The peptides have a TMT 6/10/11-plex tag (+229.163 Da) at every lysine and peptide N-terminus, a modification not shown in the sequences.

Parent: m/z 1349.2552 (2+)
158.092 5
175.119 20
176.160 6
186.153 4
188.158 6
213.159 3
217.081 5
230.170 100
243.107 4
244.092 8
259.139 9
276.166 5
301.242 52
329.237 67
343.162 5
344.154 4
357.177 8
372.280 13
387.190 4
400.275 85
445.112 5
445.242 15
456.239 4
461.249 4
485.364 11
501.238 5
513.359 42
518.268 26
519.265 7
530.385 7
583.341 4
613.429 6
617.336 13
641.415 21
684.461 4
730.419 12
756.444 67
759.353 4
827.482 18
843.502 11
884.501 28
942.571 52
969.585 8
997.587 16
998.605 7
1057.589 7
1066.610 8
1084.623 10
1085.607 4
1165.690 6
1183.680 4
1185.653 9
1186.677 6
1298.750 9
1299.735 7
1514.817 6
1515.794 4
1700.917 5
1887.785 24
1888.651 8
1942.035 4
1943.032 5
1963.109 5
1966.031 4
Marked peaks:
- 175.119: y1 +R
- 276.166: y2 +T
- 461.249: y4 +GQ
- 518.268: y5 +G
- 617.336: y6 +V
- 730.419: y7 +L
- 843.502: y8 +I
- 942.571: y9 +V
- 1057.589: y10 +D
- 1185.653: y11 +Q
- 1298.750: y12 +I
- 1514.817: y14 +SE
- 1700.917: y16 +SV
- 329.237: b1 +V
- 400.275: b2 +A
- 513.359: b3 +L
- 641.415: b4 +Q
- 756.444: b5 +D
- 827.482: b6 +A
- 884.501: b7 +G
- 997.587: b8 +L
- 1084.623: b9 +S
- 1183.680: b10 +V
- 158.092: y1-NH3
- 259.139: y2-NH3
- 501.238: y5-NH3
- 1066.610: b9-H2O
- 301.242: a1
- 372.280: a2
- 485.364: a3
- 969.585: a8
- 213.159: internal VI
- 217.081: internal SE
- 243.107: internal GGQ
- 244.092: internal QD
- 343.162: internal QDV
- 344.154: internal GGQT
- 357.177: internal LQD
- 230.170: intact tag
Peptide matches:
1) VALQDAGLSVSEIQDVILVGGQTR (confidence 0.99)
Error: +1.7 ppm
Share of listed intensity explained: 83%
Bonds covered: 21 of 23
Residues the ladder does not order: S11-E12, G21-Q22

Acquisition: The protease here was trypsin. Fragmentation technique: HCD.